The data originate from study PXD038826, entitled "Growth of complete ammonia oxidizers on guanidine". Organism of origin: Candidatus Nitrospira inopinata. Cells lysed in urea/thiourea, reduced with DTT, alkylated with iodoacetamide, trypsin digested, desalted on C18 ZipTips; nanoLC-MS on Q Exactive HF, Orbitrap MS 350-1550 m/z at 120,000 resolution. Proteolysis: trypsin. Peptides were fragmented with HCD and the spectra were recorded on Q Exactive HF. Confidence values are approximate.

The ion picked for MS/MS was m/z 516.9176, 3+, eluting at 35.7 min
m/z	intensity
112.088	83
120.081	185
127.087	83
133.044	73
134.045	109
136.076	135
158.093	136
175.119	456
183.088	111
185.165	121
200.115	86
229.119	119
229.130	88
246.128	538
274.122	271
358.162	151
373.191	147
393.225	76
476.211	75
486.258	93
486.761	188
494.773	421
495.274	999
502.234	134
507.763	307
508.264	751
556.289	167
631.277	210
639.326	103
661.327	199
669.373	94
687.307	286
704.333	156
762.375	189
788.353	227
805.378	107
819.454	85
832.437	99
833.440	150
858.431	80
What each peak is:
  134.05 y1
  476.21 y4
  704.33 y6
  805.38 y7
  274.12 b2
  373.19 b3
  502.23 b4
  631.28 b5
  687.31 y6-NH3
  788.35 y7-NH3
  133.04 a1
  246.13 a2
  358.16 internal VEE
  112.09 immonium R-NH3
Putative peptide: C(cam)IVEEITGK(carb)RDAD - probable, 90%
Calculated mass: 1547.7250 Da | Precursor mass error: +3.9 ppm | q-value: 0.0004 | Protein: STAS domain-containing protein (NITINOP_0168, A0A0S4KPN6) | Protein's organism: Candidatus Nitrospira | Neutral mass: 1547.731 Da | Residues the ladder does not order: C1-I2, G8-K9, R10-A12